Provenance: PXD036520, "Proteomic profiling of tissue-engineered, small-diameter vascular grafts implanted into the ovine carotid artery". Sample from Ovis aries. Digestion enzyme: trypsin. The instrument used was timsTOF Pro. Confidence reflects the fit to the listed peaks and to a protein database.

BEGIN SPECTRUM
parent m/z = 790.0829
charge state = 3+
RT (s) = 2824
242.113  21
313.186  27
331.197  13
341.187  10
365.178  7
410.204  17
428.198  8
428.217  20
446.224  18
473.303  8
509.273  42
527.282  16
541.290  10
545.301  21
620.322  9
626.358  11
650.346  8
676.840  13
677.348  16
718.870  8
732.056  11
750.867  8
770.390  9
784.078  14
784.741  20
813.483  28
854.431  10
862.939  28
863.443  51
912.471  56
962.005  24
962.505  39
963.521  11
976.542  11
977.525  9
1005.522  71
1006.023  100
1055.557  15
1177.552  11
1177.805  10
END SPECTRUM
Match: TGTVSVVC(+57.02)LVNDFYPKDINVK (high)
PTMs: carbamidomethylation on C8
Formula: C106H170N26O33S
Theoretical neutral mass: 2367.2144 Da
Intensity explained: 65%
Bonds covered: 8 of 20
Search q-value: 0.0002
Protein: Ig-like domain-containing protein (JEQ12_013893, A0A836A6X3)
Residues: 26-46
Species: Ovis aries
Order not fixed by the main ion series: T1-V4, C8-V10, N11-F13, P15-D17, I18-K21
Annotated peaks: {"242.113": "b3-H2O", "428.217": "b5-H2O", "446.224": "b5", "473.303": "y4", "527.282": "b6-H2O", "676.840": "y11++", "677.348": "y11++ isotope", "784.078": "parent-H2O+++", "813.483": "y7", "854.431": "y14-NH3++", "862.939": "y14++", "863.443": "y14++ isotope", "912.471": "y15++", "962.005": "y16++", "962.505": "y16++ isotope", "976.542": "y8", "1005.522": "y17++", "1006.023": "y17++ isotope"}